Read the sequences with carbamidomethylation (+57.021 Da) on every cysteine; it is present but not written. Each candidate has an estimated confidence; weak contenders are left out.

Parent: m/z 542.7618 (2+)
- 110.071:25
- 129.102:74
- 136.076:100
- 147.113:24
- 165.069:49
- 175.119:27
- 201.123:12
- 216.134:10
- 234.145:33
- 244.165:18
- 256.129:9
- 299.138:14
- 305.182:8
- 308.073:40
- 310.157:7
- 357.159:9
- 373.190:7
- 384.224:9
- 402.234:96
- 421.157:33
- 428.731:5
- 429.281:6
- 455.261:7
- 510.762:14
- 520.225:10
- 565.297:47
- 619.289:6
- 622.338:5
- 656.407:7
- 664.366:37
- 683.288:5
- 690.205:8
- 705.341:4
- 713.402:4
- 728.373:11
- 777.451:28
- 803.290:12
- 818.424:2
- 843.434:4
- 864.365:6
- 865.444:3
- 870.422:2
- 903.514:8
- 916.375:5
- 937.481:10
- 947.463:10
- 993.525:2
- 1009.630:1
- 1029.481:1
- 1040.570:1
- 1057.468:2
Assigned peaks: 129.102: y1-H2O, 136.076: imm Y, 147.113: y1, 216.134: y2-H2O, 234.145: y2, 256.129: PAS internal, 305.182: y3, 308.073: b2, 357.159: b3-CH4SO, 373.190: CLV internal, 384.224: y4-H2O, 402.234: y4, 421.157: b3, 510.762: precursor-CH4SO++, 520.225: b4, 565.297: y5, 619.289: b5-CH4SO, 664.366: y6, 683.288: b5, 777.451: y7, 937.481: y8
Interpretation: M[Oxidation]CLVYPASK, 0.99
PTMs: oxidation on M1
Molecular formula: C47H77N11O14S2
Precursor error: -0.2 ppm
Bond coverage: 8 of 8
Source protein: Cytoskeleton-associated protein 5 (CKAP5, Q14008)
Location: 1316-1324
Observed mass: 1083.509 Da
Order taken from the database: none

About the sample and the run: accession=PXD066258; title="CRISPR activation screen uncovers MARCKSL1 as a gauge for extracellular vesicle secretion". organism=Homo sapiens. The protein sample was treated with trypsin for digestion. Fragmentation type: HCD.